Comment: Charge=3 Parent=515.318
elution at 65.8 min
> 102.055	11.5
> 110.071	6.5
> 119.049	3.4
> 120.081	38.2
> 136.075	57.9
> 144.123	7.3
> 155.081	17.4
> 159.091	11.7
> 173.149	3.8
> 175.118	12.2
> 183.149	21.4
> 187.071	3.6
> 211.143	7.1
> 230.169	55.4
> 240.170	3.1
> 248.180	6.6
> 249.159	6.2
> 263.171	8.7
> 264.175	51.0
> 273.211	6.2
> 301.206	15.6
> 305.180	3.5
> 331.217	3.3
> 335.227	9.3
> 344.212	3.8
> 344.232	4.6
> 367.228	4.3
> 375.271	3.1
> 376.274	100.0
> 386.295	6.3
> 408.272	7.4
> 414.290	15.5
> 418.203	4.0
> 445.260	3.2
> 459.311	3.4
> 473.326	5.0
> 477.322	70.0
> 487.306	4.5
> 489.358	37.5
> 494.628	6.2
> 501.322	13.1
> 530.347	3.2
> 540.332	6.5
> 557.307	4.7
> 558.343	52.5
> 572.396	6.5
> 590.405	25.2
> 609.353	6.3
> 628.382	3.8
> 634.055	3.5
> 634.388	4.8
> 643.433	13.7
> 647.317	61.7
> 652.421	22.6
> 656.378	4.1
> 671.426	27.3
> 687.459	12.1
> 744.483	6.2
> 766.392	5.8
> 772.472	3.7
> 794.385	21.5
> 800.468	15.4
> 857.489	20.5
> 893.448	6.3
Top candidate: [+229.1629]-AISGLEGPLTK[+229.1629]
Estimated confidence: 0.99
Chemical formula: C64[13C]8H124N14[15N]2O20; Calculated monoisotopic mass: 1542.9387 Da; Explained intensity: 56%; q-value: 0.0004; Neutral mass: 1542.932 Da; Order taken from the database: none
Explained peaks:
376.274	y1 +K[+229.1629]
477.322	y2 +T
590.405	y3 +L
687.459	y4 +P
344.232	y4^2
744.483	y5 +G
301.206	b1 +[+229.1629]-A
414.290	b2 +I
501.322	b3 +S
558.343	b4 +G
671.426	b5 +L
800.468	b6 +E
857.489	b7 +G
459.311	y2-18
572.396	y3-18
335.227	y4-18^2
540.332	b4-18
273.211	a1
386.295	a2
473.326	a3
530.347	a4
643.433	a5
772.472	parent^2
155.081	GP internal
183.149	PL-28 internal
187.071	EG internal
211.143	PL internal
102.055	imm(E)
230.169	whole tag

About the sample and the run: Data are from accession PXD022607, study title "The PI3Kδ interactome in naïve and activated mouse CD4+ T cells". This sample is of Mus musculus origin. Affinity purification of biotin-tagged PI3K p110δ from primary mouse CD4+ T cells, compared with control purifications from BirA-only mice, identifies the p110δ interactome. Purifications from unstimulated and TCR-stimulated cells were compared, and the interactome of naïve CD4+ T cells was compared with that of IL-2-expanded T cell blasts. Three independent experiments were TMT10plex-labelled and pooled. Experimental condition: material: CD4+ T cell blasts; extract: streptavidin affinity purification; mixed: p110δ-AviTag vs control pull-down, unstimulated vs TCR-stimulated. The proteins underwent trypsin digestion. Setup: Q Exactive Plus, HCD.